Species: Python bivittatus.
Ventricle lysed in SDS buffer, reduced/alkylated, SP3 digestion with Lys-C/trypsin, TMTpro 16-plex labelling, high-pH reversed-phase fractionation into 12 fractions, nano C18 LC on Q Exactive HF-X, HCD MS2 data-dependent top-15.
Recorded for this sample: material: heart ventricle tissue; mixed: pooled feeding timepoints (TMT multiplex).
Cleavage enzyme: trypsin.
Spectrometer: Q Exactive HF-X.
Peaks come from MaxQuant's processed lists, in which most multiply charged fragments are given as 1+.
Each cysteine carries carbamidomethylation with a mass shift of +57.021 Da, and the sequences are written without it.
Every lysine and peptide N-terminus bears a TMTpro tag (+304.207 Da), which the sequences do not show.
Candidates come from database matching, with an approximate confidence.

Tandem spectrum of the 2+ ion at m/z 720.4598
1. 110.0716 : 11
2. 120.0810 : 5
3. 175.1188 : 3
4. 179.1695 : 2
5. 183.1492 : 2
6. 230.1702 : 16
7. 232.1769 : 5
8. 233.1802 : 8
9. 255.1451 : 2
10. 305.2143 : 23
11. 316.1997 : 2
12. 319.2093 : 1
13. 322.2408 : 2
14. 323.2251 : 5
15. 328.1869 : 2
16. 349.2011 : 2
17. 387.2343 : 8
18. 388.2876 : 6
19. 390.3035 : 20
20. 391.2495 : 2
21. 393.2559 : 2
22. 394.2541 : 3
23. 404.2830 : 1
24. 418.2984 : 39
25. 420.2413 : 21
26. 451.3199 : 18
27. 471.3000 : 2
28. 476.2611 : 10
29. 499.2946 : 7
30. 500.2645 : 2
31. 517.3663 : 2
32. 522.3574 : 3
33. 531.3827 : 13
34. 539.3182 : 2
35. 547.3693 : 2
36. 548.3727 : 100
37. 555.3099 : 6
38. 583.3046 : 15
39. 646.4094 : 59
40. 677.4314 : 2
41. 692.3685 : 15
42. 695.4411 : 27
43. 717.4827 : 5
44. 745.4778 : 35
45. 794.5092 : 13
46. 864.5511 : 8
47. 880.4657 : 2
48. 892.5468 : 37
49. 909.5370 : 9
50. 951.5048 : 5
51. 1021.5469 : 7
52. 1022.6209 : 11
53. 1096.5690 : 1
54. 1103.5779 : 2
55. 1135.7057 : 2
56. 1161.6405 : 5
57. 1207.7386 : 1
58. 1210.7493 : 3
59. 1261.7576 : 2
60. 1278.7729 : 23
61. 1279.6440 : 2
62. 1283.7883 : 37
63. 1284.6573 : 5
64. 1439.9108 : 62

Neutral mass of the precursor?
In daltons, 1438.905, from (m/z − 1.00728) × 2.

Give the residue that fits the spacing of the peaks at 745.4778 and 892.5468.
The distance between the peaks is 147.0690, which fits the residue mass of phenylalanine (F), 147.0684.

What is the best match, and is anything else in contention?
1) ILDVFPK [99%]

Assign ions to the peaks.
548.3727: y2+; 1439.9108: precursor+; 646.4094: b3+; 418.2984: b1+; 892.5468: b5+; 745.4778: b4+; 695.4411: y3+; 305.2143: cleaved tag; 390.3035: a1+; 451.3199: y1+; 531.3827: b2+; 794.5092: y4+; 1022.6209: y6+; 909.5370: y5+; 864.5511: a5+; 120.0810: imm. F; 717.4827: a4+; 328.1869: int(LDV); 677.4314: y3-H2O+

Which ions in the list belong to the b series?
b1, b2, b3, b4 and b5.

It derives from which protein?
Evolutionarily conserved signaling intermediate in Toll pathway, mitochondrial (ECSIT, A0A9F5MW72), residues 136 to 142.

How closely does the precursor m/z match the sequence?
That is an error of +0.4 ppm, since the calculated m/z is 720.4595.